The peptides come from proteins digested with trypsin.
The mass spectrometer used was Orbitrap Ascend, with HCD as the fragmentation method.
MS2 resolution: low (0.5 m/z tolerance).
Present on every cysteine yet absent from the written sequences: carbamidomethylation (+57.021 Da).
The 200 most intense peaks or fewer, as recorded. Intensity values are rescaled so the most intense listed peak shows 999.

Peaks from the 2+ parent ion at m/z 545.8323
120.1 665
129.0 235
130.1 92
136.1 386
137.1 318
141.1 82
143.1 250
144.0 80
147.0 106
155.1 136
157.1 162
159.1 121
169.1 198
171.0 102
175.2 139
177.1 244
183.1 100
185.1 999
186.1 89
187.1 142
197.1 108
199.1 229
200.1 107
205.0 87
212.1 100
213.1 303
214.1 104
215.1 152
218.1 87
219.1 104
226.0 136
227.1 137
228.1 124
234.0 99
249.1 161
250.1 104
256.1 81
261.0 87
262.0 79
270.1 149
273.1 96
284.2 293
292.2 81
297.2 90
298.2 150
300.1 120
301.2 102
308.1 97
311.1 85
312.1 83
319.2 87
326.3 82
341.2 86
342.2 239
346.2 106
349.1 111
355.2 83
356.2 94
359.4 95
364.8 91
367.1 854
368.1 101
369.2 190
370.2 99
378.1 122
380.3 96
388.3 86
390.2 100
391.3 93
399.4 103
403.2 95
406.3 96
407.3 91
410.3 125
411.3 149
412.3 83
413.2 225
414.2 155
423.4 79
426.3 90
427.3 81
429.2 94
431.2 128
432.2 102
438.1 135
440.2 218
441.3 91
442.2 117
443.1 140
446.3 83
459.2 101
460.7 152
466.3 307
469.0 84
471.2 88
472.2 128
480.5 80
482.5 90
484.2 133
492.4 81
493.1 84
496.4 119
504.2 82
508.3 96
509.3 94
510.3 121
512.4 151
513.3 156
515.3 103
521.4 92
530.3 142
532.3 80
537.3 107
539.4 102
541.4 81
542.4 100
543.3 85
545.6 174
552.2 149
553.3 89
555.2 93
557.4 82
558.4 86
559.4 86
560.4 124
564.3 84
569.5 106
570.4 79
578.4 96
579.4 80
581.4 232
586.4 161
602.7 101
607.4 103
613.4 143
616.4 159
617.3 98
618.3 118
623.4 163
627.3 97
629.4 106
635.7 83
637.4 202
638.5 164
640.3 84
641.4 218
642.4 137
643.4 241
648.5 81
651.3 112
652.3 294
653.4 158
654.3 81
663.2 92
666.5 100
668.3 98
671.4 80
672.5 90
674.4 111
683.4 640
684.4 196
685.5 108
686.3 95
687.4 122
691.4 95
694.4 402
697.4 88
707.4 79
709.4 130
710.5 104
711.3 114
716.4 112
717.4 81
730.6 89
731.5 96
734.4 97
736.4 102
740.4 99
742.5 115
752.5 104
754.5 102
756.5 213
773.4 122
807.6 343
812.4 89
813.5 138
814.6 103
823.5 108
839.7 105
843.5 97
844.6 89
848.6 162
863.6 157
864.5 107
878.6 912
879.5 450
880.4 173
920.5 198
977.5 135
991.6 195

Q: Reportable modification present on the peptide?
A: Yes. Modification list: a heavy SILAC label on K10.

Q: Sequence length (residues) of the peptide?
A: 10 residues.

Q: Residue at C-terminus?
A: Lysine [K].

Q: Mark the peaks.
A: 155.1 is y1 | 270.1 is y2 | 367.1 is y3 | 466.3 is y4 | 581.4 is y5 | 694.4 is y6 | 807.6 is y7 | 878.6 is y8 | 991.6 is y9 | 213.1 is b2 | 284.2 is b3 | 492.4 is b5-H2O | 607.4 is b6-H2O | 707.4 is b7-NH3 | 185.1 is a2 | 368.1 is y3 isotope | 879.5 is y8 isotope

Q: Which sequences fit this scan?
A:
  VLALLDVPDK[+8.0142] (prob. 99%)

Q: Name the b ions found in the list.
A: b2 and b3.